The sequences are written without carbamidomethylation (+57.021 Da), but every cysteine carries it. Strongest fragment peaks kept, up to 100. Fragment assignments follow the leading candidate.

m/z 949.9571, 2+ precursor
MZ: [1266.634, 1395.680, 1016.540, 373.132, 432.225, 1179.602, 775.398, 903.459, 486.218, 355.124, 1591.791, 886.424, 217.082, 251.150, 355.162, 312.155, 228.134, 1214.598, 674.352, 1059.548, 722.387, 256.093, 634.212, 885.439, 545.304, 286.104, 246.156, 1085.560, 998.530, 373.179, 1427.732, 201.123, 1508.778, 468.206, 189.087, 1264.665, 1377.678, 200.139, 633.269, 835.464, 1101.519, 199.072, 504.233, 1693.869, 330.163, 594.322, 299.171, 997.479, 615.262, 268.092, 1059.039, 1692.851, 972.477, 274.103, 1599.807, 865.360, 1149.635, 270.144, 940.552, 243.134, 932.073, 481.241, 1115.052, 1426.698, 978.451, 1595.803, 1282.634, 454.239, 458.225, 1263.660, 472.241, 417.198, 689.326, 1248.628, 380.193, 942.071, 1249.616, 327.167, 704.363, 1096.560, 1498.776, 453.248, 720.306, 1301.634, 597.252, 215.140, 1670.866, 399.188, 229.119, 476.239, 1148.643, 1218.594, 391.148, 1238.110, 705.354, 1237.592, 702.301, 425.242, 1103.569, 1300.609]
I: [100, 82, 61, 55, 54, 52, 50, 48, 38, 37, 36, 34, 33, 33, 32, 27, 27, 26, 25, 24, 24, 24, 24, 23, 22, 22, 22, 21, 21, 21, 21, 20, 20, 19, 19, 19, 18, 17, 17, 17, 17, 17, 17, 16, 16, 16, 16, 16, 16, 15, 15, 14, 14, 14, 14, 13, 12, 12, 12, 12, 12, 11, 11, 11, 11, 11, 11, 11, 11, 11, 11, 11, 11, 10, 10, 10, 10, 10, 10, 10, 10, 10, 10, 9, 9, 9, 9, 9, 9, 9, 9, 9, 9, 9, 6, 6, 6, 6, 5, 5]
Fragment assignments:
| m/z | ion |
|---|---|
| 432.23 | y3 +HLY |
| 545.30 | y4 +L |
| 674.35 | y5 +E |
| 775.40 | y6 +T |
| 903.46 | y7 +Q |
| 1016.54 | y8 +L |
| 1179.60 | y9 +Y |
| 1266.63 | y10 +S |
| 1395.68 | y11 +E |
| 1508.78 | y12 +L |
| 1595.80 | y13 +S |
| 217.08 | b2 +DT |
| 391.15 | b4 +SS |
| 504.23 | b5 +L |
| 633.27 | b6 +E |
| 720.31 | b7 +S |
| 885.44 | y7-H2O |
| 886.42 | y7-NH3 |
| 998.53 | y8-H2O |
| 1248.63 | y10-H2O |
| 1249.62 | y10-NH3 |
| 1377.68 | y11-H2O |
| 689.33 | y11-H2O++ |
| 199.07 | b2-H2O |
| 286.10 | b3-H2O |
| 373.13 | b4-H2O |
| 486.22 | b5-H2O |
| 615.26 | b6-H2O |
| 702.30 | b7-H2O |
| 865.36 | b8-H2O |
| 978.45 | b9-H2O |
| 189.09 | a2 |
| 476.24 | a5 |
| 201.12 | SL internal |
| 215.14 | LE-CO internal |
| 243.13 | LE internal |
| 251.15 | LH internal |
| 380.19 | ELH internal |
| 417.20 | SSLE internal |
| 472.24 | LQTE internal |
| 481.24 | TELH internal |
First choice: DTSSLESYLQTELHLY
Confidence: 0.99
Modifications: none
Formula: C84H127N19O31
Intensity explained: 54%
Bond coverage: 12 of 15
Source protein: Centromere/kinetochore protein zw10 homolog (ZW10, O43264)
Residues: 194-209
Taxon: Homo sapiens
Precursor neutral mass: 1897.900 Da
Residues the ladder does not order: D1-T2, H14-Y16

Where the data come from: The biological source of the sample is Homo sapiens. For these spectra the fragmentation method was HCD.